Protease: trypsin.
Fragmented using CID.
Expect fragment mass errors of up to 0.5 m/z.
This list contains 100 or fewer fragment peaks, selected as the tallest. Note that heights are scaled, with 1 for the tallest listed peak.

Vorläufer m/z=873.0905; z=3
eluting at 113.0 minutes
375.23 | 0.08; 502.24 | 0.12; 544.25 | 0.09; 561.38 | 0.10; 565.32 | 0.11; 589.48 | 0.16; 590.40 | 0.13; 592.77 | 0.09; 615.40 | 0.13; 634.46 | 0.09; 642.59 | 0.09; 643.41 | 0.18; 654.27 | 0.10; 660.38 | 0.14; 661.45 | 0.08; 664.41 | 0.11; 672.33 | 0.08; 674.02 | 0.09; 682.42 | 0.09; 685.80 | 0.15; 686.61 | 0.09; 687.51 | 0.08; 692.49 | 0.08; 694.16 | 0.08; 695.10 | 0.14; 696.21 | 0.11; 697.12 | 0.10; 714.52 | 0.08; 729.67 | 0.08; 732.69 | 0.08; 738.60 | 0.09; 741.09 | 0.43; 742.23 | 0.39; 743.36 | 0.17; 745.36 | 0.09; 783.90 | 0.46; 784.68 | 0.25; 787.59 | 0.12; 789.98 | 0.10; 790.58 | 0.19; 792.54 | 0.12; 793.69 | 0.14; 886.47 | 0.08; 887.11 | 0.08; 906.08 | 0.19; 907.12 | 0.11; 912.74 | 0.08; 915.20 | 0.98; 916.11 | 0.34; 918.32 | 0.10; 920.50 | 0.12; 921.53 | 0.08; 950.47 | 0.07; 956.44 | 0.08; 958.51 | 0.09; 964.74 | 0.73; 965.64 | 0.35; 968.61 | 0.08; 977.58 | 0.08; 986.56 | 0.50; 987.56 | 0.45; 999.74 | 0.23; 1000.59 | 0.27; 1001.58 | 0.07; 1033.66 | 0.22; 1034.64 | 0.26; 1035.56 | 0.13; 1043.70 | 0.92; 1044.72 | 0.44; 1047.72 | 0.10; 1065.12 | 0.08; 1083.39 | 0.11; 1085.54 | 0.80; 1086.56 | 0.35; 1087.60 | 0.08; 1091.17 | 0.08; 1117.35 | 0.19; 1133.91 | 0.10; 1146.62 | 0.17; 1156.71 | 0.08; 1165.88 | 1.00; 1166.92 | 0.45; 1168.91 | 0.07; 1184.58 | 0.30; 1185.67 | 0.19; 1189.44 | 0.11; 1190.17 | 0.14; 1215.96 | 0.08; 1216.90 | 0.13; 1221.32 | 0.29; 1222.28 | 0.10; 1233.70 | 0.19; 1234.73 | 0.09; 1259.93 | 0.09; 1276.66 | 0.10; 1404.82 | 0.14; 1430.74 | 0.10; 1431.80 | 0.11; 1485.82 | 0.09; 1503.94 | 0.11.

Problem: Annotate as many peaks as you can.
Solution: 565.32 = y5, 664.41 = y6 +V, 792.54 = y7 +Q, 920.50 = y8 +Q, 1033.66 = y9 +L, 1146.62 = y10 +I, 1233.70 = y11 +S, 685.80 = y12++ +H, 886.47 = y16++, 915.20 = y17++ +G, 964.74 = y18++ +V, 1043.70 = y20++ +SA, 1117.35 = y21++ +M(+15.99), 1165.88 = y22++ +P, 1215.96 = y23++ +T, 1259.93 = y24++ +S, 977.58 = b19++, 1156.71 = y22-H2O++, 672.33 = b7-H2O, 615.40 = b13-H2O++, 783.90 = b16-H2O++, 968.61 = b19-H2O++, 921.53 = y8 13C, 1234.73 = y11 13C

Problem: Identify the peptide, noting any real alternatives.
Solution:
- VSTPM(+15.99)SAVGASDQHSILQQVMEGTK (0.99)

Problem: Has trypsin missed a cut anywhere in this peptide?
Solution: No.

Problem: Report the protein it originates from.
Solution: Glucose-6-phosphate isomerase (B9G79_14760, A0A1Z3NBC0, Bdellovibrio bacteriovorus), residues 269 to 293.

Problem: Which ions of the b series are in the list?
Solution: b19.

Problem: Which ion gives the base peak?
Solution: The peak at m/z 1165.88 is y22++: the last 22 residues (PMSAVGASDQHSILQQVMEGTK), charge 2+.